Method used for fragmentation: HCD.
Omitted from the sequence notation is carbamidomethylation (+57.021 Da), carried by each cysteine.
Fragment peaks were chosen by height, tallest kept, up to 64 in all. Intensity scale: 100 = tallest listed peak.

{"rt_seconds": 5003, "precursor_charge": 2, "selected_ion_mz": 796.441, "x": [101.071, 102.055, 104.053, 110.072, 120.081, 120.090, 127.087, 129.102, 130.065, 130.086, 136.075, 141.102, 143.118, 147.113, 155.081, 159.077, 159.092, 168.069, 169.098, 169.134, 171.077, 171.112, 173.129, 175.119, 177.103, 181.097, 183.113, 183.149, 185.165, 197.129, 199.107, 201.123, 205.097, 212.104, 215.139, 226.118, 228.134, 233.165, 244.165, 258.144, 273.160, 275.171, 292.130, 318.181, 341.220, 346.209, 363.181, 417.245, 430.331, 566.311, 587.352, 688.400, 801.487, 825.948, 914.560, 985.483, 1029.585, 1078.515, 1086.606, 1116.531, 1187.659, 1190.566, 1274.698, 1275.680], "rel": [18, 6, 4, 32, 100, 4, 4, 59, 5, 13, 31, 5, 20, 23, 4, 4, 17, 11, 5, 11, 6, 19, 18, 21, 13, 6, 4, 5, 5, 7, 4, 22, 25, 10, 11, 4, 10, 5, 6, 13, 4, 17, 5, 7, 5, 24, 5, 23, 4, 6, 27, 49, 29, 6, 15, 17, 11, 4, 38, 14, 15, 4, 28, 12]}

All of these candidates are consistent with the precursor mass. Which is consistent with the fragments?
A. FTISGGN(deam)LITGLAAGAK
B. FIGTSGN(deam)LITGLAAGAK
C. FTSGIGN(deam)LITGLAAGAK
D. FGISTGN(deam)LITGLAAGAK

FGISTGN(deam)LITGLAAGAK, choice D. The number of matched b and y ions is 10 for A, 12 for B, 10 for C and 14 for D.

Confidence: very strong
Fragment annotation:
- 120.081: immonium F
- 129.102: y1-H2O+
- 130.086: y1-NH3+
- 143.118: GI-CO internal
- 147.113: y1+
- 159.077: TG internal
- 171.112: GI internal
- 177.103: a2+
- 197.129: IT-H2O internal
- 201.123: y2-NH3+
- 205.097: b2+
- 215.139: IT internal
- 258.144: y3-NH3+
- 275.171: y3+
- 318.181: b3+
- 346.209: y4+
- 417.245: y5+
- 587.352: y7+
- 688.400: y8+
- 801.487: y9+
- 914.560: y10+
- 1029.585: y11+
- 1086.606: y12+
- 1187.659: y13+
- 1274.698: y14+